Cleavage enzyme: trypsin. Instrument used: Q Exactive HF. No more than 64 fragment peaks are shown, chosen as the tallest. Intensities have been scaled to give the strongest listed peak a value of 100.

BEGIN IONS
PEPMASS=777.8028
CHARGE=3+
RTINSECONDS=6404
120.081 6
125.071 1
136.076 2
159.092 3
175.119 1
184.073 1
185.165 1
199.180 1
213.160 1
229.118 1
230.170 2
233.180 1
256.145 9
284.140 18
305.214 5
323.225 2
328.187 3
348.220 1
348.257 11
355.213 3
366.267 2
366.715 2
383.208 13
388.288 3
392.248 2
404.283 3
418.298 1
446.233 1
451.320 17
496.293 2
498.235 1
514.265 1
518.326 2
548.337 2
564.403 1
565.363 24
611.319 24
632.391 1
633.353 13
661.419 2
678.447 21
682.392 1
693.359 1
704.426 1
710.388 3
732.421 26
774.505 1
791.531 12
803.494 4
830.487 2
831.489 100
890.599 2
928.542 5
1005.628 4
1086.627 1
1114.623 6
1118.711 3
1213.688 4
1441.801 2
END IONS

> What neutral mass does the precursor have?
Result 2330.387 Da; calc: (m/z − 1.00728) × 3.

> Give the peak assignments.
y1 at 451.320; y2 at 565.363; y3 at 678.447; y4 at 791.531; y5 at 890.599; y6 at 1005.628; y7 at 1118.711; b1 at 404.283; b2 at 518.326; b3 at 633.353; b4 at 732.421; b5 at 831.489; b6 at 928.542; b7 at 1114.623; b8 at 1213.688; b10 at 1441.801; y2-17 at 548.337; y3-17 at 661.419; y4-17 at 774.505; a4 at 704.426; a5 at 803.494; a7 at 1086.627; int. VL-28 at 185.165; int. VL at 213.160; int. LD at 229.118; int. PW-28 at 256.145; int. PW at 284.140; int. VLD at 328.187; int. VPW at 383.208; int. PWVL at 496.293; int. WVLD at 514.265; int. PWVLD at 611.319; int. PWVLDV at 710.388; imm(W) at 159.092; intact tag at 305.214

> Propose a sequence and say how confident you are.
(tmtpro)-VNDVVPWVLDVILNK(tmtpro)
Match probability: 99%
Other candidates: none

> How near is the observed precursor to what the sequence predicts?
Computed m/z 777.8026, giving +0.3 ppm error.

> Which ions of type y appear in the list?
y1, y2, y3, y4, y5, y6 and y7.

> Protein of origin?
Ecm29 proteasome adaptor and scaffold (Ecpas, A0A8I6A123), residues 974 to 988; it is shared, with other genes numbering 1.

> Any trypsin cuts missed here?
Count: 0.